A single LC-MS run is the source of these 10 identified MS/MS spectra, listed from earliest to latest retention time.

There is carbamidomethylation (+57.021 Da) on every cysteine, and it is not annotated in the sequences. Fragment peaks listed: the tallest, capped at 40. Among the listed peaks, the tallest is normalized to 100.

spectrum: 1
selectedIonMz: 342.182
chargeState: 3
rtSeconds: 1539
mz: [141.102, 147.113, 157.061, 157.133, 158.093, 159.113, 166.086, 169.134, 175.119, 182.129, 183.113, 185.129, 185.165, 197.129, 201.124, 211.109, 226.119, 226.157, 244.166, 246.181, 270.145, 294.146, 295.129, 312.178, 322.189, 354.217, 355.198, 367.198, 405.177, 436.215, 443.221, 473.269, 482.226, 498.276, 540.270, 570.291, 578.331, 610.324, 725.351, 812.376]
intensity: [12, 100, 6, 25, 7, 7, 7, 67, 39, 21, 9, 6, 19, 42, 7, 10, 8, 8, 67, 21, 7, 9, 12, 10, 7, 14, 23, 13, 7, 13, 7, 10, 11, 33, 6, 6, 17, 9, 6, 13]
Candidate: IVSDKDGYK
Reliability: 0.99
Not ruled out: none in contention
Taxon: Rattus norvegicus
Peak labels: 147.113 y1, 367.198 y3, 482.226 y4, 610.324 y5, 725.351 y6, 812.376 y7, 185.165 a2

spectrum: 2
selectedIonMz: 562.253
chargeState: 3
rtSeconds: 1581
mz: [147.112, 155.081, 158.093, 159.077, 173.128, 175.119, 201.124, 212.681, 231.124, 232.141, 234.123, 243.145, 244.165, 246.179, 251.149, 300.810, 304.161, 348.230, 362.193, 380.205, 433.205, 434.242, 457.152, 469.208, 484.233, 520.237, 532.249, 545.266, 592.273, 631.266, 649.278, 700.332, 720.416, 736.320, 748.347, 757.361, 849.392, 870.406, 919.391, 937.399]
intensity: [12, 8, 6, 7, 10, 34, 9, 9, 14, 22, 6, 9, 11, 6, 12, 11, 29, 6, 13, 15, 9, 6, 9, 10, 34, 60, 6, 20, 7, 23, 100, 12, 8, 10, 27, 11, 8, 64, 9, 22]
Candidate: NKHPDEDTVESEER
Reliability: 0.99
Not ruled out: none in contention
Taxon: Rattus norvegicus
Peak labels: 175.119 y1, 304.161 y2, 433.205 y3, 520.237 y4, 649.278 y5, 748.347 y6, 849.392 y7, 243.145 b2, 380.205 b3, 937.399 b8, 469.208 b8^2, 158.093 y1-NH3, 631.266 y5-H2O, 362.193 b3-H2O, 919.391 b8-H2O, 173.128 internal TV-CO, 201.124 internal TV

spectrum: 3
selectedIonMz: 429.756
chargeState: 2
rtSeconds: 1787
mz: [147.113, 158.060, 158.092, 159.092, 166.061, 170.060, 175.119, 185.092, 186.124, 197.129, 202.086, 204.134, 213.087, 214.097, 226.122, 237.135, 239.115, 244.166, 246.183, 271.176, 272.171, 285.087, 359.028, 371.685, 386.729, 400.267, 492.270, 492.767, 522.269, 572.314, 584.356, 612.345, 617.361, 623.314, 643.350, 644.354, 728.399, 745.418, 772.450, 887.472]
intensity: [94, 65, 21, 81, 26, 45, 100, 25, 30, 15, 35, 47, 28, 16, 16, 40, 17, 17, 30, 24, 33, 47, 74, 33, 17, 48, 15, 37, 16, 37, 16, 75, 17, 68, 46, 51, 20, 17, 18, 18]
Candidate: IQQQLTK
Reliability: 0.90
Not ruled out: none in contention
Taxon: Rattus norvegicus
Peak labels: 147.113 y1, 617.361 y5, 745.418 y6, 728.399 y6-NH3

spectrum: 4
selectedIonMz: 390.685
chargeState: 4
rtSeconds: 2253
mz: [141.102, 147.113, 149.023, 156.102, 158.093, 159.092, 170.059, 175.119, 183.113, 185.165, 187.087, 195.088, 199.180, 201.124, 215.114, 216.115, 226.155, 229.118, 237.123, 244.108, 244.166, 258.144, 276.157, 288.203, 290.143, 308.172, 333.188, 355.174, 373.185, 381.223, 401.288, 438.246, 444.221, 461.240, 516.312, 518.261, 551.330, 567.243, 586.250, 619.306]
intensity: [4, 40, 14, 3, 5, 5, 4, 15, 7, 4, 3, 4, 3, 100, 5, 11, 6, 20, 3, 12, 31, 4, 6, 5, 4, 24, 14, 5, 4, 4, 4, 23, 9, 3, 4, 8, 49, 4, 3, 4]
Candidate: WM(+15.99)YHHSQLQGTR
Reliability: 0.90
Not ruled out: none in contention
Taxon: Rattus norvegicus
Peak labels: 175.119 y1, 333.188 y3, 461.240 y4, 158.093 y1-NH3, 444.221 y4-NH3, 159.092 imm W

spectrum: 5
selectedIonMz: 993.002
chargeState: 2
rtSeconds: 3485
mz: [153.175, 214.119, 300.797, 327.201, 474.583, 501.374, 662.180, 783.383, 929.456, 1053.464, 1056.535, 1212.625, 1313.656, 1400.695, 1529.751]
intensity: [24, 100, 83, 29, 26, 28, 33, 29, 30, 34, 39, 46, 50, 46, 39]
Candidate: VNLEESTGVENSPTGARPK
Reliability: 0.90
Not ruled out: none in contention
Taxon: Rattus norvegicus
Peak labels: 1056.535 y10, 1212.625 y12, 1313.656 y13, 1400.695 y14, 1529.751 y15, 214.119 b2, 327.201 b3, 929.456 b9

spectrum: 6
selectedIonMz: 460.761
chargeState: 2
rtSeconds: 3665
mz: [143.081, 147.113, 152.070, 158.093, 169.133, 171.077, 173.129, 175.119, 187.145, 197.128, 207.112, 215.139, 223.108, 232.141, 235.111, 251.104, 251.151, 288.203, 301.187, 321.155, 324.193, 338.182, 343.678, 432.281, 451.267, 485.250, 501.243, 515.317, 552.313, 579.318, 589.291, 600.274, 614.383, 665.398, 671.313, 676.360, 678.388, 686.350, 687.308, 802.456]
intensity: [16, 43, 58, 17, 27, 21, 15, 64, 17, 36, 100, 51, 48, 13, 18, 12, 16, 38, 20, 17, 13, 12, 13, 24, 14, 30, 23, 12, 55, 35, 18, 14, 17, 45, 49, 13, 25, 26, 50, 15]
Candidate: ELVM(+15.99)ATLK
Reliability: 0.99
Not ruled out: none in contention
Peak labels: 147.113 y1, 432.281 y4, 579.318 y5, 678.388 y6, 515.317 y5-CH4SO, 614.383 y6-CH4SO, 324.193 b3-H2O, 215.139 a2

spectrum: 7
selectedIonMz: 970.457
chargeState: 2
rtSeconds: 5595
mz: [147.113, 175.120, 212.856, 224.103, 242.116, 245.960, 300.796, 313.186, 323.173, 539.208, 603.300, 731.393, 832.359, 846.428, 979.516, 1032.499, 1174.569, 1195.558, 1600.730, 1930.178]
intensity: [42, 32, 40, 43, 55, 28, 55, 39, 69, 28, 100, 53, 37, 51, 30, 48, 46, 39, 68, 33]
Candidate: GPSVFQEYWDKPEETK
Reliability: 0.90
Not ruled out: none in contention
Taxon: Rattus norvegicus
Peak labels: 147.113 y1, 603.300 y5, 731.393 y6, 846.428 y7, 1032.499 y8, 1195.558 y9, 242.116 b3, 224.103 b3-H2O, 323.173 b4-H2O

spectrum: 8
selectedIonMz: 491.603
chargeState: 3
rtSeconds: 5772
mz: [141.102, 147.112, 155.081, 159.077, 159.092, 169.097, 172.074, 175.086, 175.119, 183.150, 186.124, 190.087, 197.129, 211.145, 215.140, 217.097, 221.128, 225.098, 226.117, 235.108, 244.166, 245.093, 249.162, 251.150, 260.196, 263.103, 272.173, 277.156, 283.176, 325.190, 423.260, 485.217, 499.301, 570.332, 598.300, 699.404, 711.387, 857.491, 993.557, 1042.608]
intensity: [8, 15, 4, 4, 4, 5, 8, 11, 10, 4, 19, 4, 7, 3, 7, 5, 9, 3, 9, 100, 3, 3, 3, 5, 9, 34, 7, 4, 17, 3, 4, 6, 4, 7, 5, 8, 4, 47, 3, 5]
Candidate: DFAPGKPLNCIIK
Reliability: 0.99
Not ruled out: none in contention
Taxon: Rattus norvegicus
Peak labels: 147.112 y1, 260.196 y2, 857.491 y7, 1042.608 y9, 570.332 y10^2, 263.103 b2, 245.093 b2-H2O, 598.300 b6-H2O, 235.108 a2, 141.102 internal AP-CO, 155.081 internal PG, 169.097 internal AP, 183.150 internal PL-CO, 186.124 internal GK, 211.145 internal PL, 226.117 internal APG, 283.176 internal PGK, 485.217 internal PLNC, 711.387 internal PLNCII

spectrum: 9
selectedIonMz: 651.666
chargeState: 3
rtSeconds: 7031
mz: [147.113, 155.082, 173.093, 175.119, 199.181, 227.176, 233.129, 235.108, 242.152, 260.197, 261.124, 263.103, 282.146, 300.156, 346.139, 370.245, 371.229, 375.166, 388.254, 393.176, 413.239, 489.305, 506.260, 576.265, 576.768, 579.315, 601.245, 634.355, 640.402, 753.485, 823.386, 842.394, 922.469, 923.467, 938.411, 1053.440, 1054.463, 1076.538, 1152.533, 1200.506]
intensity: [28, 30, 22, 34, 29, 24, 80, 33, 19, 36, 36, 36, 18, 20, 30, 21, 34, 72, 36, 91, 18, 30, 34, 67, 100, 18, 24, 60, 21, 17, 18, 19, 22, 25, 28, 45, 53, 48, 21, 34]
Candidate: VKPTTIIFDDDEGDLFK
Reliability: 0.90
Not ruled out: none in contention
Peak labels: 147.113 y1, 579.315 y5, 823.386 y7, 938.411 y8, 1053.440 y9, 1200.506 y10, 640.402 b6, 753.485 b7

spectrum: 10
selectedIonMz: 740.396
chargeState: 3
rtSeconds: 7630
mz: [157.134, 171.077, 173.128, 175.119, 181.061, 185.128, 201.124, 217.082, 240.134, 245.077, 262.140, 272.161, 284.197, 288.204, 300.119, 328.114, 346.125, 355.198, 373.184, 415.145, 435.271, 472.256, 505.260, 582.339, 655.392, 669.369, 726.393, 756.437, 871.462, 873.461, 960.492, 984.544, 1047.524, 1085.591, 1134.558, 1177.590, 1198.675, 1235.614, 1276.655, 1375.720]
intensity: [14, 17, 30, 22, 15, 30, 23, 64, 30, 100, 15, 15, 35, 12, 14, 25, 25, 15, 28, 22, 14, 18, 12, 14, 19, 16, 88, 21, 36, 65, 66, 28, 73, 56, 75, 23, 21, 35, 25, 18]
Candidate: VTGLTPFQVVCLQASLKDDK
Reliability: 0.90
Not ruled out: none in contention
Taxon: Rattus norvegicus
Peak labels: 262.140 y2, 505.260 y4, 1177.590 y10, 1276.655 y11, 1375.720 y12, 201.124 b2, 240.134 b3-H2O, 173.128 a2
Apparently also in the isolation window: DETSSSFGSFFLR (2+, m/z 740.34): 175.119 y1, 245.077 b2, 288.204 y2, 346.125 b3, 435.271 y3, 582.339 y4, 669.369 y5, 726.393 y6, 873.461 y7, 960.492 y8, 1047.524 y9, 1134.558 y10

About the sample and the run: In terms of species, the sample is from Rattus norvegicus. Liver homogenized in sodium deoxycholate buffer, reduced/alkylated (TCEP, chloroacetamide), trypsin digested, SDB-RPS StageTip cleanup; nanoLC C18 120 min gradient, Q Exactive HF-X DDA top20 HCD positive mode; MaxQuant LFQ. Experimental condition: strain: Sprague-Dawley; material: liver; treatment: disulfiram; dose: 100 mg/kg body weight; medium: standard diet; time: 12 weeks. Proteolytic enzyme: trypsin. Fragmentation | HCD.